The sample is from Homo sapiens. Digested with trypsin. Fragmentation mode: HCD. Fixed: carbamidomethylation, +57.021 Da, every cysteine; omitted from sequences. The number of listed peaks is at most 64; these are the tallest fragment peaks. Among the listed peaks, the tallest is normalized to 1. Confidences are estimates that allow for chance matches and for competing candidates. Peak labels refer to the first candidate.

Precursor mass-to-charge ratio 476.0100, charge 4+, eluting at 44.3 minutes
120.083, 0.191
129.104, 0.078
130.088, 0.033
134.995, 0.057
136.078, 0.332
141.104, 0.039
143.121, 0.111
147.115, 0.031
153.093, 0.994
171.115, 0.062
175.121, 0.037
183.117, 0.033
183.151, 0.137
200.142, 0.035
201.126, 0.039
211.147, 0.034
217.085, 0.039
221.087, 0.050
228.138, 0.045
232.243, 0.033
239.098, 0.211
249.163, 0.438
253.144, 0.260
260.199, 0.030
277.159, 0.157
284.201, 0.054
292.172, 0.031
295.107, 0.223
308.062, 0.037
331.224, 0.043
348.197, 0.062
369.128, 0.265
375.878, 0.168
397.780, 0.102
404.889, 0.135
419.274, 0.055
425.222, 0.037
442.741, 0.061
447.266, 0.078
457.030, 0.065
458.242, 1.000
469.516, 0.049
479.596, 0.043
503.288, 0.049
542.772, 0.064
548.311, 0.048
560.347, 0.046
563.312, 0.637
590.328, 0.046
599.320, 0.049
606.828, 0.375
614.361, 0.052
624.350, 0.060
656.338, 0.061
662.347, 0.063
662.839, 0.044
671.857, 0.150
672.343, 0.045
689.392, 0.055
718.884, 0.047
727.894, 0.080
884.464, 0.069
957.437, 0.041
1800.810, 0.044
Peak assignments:
- y1 +R, 175.121
- y2 +R, 331.224
- y7 2+, 458.242
- y9 2+ +PI, 563.312
- y9 3+, 375.878
- y10 2+ +S, 606.828
- y10 3+, 404.889
- y12 2+ +LE, 727.894
- b2 +YL, 277.159
- b3 +A, 348.197
- b4 +V, 447.266
- b5 +L, 560.347
- b6 +E, 689.392
- y11-H2O 2+, 662.347
- y11-NH3 2+, 662.839
- y12-H2O 2+, 718.884
- a2, 249.163
- a4, 419.274
- internal-AV-CO, 143.121
- internal-AV, 171.115
- internal-PI-CO, 183.151
- internal-PI, 211.147
- internal-ES, 217.085
- internal-LAV, 284.201
- Y immonium, 136.078
Peptide call: YLAVLESPIPEDKDRR [99%]
Modifications: none
Monoisotopic mass: 1900.0054 Da
Precursor error: +2.9 ppm
Explained intensity: 53%
Backbone bonds with an ion: 9 of 15
Protein's organism: Homo sapiens
Measured neutral mass: 1900.011 Da
Order not fixed by the main ion series: Y1-L2, P8-I9, P10-D14